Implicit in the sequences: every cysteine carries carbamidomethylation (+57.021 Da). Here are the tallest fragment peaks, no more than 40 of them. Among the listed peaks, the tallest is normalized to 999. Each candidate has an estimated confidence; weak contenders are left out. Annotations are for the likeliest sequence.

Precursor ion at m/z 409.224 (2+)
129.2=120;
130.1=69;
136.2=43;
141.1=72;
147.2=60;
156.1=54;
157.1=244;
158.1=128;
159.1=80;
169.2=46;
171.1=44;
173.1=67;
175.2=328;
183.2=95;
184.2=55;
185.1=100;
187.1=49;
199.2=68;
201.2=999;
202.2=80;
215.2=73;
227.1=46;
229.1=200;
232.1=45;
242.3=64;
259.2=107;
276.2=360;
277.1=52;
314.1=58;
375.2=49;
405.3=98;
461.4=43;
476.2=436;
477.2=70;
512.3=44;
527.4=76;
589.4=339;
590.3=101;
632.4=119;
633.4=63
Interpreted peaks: [(175.2, "y1"), (276.2, "y2"), (405.3, "y3"), (476.2, "y4"), (589.4, "y5"), (229.1, "b2"), (157.1, "y1-H2O"), (259.2, "y2-NH3"), (201.2, "a2"), (314.1, "a3"), (477.2, "y4 M+1"), (590.3, "y5 M+1")]
Peptide: DLLAETR
Probability correct: 99%
Lower-ranked matches: nothing close
Chemical formula: C34H60N10O13
Matched intensity: 64%
Backbone bonds with an ion: 5 of 6
Source protein: ElaA protein (MSMEG_2614, A0QVL3)
Position in protein: 44-50

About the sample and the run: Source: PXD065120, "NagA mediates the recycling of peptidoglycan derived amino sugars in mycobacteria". organism=Mycolicibacterium smegmatis. Recorded for this sample: material: whole cells; medium: Middlebrook 7H9; time: mid-exponential phase (OD600 0.8); genotype: wild type. Enzymatic digestion was performed using trypsin. Instrument = Orbitrap Fusion. Fragment tolerance: 0.5 m/z.